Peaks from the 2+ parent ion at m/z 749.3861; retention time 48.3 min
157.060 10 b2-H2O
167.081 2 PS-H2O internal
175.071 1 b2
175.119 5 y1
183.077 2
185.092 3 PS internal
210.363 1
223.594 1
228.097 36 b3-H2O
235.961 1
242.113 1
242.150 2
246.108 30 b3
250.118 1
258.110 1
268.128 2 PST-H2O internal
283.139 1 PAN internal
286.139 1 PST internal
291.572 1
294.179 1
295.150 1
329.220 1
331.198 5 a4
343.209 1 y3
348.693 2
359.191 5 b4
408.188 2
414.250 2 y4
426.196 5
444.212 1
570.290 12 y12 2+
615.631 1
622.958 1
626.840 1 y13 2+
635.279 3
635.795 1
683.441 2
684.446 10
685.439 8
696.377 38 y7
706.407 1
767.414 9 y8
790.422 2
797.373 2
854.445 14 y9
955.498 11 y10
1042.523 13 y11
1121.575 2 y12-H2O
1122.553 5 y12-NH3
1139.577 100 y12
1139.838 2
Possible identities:
1) SSALPSTSAPANAPAR, confident
PTMs: none; Formula: C62H104N20O23; Calculated monoisotopic mass: 1496.7583 Da; Intensity explained: 84%; Bond coverage: 11 of 15

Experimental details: The analysed material came from Rattus norvegicus. Recorded for this sample: material: beta cell line (insulinoma cells); extract: anti-FLAG co-immunoprecipitate, on-bead tryptic digest. The digesting enzyme was trypsin. Fragmentation: HCD; instrument: Q Exactive.